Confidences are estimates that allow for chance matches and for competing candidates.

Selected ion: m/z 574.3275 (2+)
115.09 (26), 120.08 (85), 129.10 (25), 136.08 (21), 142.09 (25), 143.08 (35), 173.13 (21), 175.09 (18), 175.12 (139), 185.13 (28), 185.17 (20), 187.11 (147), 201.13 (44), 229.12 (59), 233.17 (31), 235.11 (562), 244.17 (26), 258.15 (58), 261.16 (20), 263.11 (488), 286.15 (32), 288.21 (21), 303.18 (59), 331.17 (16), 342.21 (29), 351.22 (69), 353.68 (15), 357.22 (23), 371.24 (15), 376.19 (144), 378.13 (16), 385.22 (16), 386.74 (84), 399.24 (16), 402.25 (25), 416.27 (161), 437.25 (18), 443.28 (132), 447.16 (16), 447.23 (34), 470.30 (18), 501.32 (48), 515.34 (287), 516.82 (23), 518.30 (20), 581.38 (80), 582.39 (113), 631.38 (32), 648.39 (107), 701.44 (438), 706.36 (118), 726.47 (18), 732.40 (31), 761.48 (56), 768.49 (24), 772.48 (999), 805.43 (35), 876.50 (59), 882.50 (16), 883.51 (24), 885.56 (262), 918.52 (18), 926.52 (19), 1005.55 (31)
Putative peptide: DFIAK[Carboxymethyl]VIQR (leaning, 75%)
Measured neutral mass: 1146.640 Da
Assigned peaks: 772.48 [y6], 235.11 [a2], 263.11 [b2], 701.44 [y5], 515.34 [y4], 885.56 [y7], 416.27 [y3], 376.19 [b3], 175.12 [y1], 443.28 [y7^2], 120.08 [immonium F], 386.74 [y6^2], 351.22 [y5^2], 303.18 [y2], 258.15 [internal-AK[Carboxymethyl]], 447.23 [b4], 286.15 [y2-NH3], 732.40 [b6], 233.17 [internal-FI-CO], 185.13 [internal-IA], 516.82 [y8^2], 357.22 [internal-AK[Carboxymethyl]V], 261.16 [internal-FI], 518.30 [internal-FIAK[Carboxymethyl]], 470.30 [internal-IAK[Carboxymethyl]V], 399.24 [y3-NH3]

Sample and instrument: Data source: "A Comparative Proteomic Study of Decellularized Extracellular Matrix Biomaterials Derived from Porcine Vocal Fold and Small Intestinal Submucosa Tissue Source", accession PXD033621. Sample: Sus scrofa. Experimental condition: material: small intestinal submucosa; treatment: decellularized (commercial). Proteolysis was carried out with trypsin. The data come from Orbitrap Fusion.